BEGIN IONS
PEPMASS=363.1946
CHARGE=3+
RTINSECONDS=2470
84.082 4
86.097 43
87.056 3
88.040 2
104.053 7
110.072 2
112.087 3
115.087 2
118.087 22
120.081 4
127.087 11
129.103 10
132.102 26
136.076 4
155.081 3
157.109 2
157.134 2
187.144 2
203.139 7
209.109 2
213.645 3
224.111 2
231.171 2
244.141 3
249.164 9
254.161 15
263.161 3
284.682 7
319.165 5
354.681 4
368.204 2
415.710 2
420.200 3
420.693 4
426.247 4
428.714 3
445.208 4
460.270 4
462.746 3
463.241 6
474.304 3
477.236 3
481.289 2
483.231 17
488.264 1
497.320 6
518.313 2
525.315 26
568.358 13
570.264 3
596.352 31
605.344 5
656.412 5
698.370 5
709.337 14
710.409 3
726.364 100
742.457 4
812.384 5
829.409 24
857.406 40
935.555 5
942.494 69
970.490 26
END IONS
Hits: {"RPNDSRMLV": "99%"}
Elemental formula: C44H78N16O14S
Precursor error: +1.4 ppm
Backbone bonds with an ion: 7 of 8
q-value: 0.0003
Ions assigned: 86.097: imm L/I | 87.056: imm N | 88.040: imm D | 104.053: imm M | 112.087: imm R-NH3 | 118.087: y1 | 231.171: y2 | 244.141: internal SR | 254.161: b2 | 354.681: b6-H2O^2 | 368.204: b3 | 420.200: b7-H2O^2 | 420.693: b7-NH3^2 | 477.236: b8-NH3^2 | 483.231: b4 | 488.264: internal SRML | 518.313: y4 | 570.264: b5 | 605.344: y5 | 698.370: a6 | 709.337: b6-NH3 | 726.364: b6 | 829.409: a7 | 857.406: b7 | 942.494: a8 | 970.490: b8

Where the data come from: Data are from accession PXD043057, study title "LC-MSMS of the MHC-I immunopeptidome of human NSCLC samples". The sample was prepared from Homo sapiens. The spectra come from peptides that were not subjected to protease digestion. The instrument in this experiment was orbitrap.